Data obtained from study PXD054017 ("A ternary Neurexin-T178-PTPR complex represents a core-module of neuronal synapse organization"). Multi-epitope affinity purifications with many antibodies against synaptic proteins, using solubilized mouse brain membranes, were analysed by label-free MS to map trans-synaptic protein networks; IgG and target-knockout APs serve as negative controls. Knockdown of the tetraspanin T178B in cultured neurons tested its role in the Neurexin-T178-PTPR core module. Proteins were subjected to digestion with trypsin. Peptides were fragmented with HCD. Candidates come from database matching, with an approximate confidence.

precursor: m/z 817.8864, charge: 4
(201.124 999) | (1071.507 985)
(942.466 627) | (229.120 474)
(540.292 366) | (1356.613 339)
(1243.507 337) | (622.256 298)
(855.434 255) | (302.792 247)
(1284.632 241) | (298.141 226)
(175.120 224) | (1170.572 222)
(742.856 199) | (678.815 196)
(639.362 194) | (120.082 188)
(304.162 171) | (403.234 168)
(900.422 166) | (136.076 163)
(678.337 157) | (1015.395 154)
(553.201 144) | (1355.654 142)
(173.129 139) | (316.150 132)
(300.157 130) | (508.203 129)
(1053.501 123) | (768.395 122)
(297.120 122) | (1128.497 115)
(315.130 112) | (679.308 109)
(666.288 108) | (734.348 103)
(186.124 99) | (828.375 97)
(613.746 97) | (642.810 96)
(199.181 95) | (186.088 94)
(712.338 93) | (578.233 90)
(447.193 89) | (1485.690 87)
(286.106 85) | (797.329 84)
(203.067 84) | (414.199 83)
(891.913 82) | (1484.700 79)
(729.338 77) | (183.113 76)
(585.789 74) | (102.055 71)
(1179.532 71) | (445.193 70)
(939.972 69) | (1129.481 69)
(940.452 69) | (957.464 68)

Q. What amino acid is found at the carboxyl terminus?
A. R (arginine).

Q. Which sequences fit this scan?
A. DLAM[+15.9949]MIHDQGDLIDSIEANVESSEVHVER (90%) or DLAMM[+15.9949]IHDQGDLIDSIEANVESSEVHVER (10%)

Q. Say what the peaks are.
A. 175.120 is y1, 304.162 is y2, 403.234 is y3, 540.292 is y4, 639.362 is y5, 768.395 is y6, 855.434 is y7, 942.466 is y8, 1071.507 is y9, 1170.572 is y10, 585.789 is y10++, 1284.632 is y11, 642.810 is y11++, 1355.654 is y12, 678.337 is y12++, 1484.700 is y13, 742.856 is y13++, 900.422 is y16++, 229.120 is b2, 300.157 is b3, 447.193 is b4, 578.233 is b5, 828.375 is b7, 1128.497 is b10, 1243.507 is b11, 622.256 is b11++, 1356.613 is b12, 1053.501 is y9-H2O, 734.348 is y13-NH3++, 891.913 is y16-NH3++, 613.746 is b11-NH3++, 201.124 is a2, 186.088 is int(QG), 203.067 is int(DS), 297.120 is int(EAN-H2O), 298.141 is int(IDS-H2O), 315.130 is int(EAN), 316.150 is int(IDS), 414.199 is int(QGDL), 445.193 is int(DSIE), 102.055 is imm E

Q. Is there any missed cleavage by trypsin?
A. None.